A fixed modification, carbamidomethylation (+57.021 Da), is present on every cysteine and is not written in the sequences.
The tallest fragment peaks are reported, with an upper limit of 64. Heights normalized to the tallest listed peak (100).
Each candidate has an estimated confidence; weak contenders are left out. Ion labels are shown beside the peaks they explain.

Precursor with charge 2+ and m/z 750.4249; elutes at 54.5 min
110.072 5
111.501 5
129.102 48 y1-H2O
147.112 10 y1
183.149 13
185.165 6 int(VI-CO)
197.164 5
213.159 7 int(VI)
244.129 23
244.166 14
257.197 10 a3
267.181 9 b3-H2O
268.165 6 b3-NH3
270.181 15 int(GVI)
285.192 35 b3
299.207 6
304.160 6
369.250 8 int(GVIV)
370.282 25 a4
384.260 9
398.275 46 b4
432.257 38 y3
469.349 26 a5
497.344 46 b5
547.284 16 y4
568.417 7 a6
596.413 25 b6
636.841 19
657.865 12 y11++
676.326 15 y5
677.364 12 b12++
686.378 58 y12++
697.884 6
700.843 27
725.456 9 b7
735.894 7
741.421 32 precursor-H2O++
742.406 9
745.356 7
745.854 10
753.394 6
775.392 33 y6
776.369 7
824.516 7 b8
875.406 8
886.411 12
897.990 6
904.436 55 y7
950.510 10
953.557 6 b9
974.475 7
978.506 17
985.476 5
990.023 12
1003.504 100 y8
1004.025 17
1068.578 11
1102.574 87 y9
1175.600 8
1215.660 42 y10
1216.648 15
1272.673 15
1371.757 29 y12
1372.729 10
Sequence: KGVIVVEVEDREK
Confidence in the match: 99%
Runners-up: -
PTMs: none
Elemental formula: C65H114N18O22
Calculated mass: 1498.8355 Da
Matched intensity: 72%
Backbone bonds with an ion: 11 of 12
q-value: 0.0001
Species: Homo sapiens
Observed mass: 1498.835 Da
Residues whose order the peaks leave open: R11-E12

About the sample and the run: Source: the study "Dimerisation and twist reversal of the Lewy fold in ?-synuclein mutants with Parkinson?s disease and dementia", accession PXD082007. The sample was sourced from Homo sapiens. Sample conditions: material: brain; extract: sarkosyl-insoluble fraction; method: label-free LC-MS/MS, Q Exactive Plus. The protease used was trypsin. Fragmentation was carried out by HCD.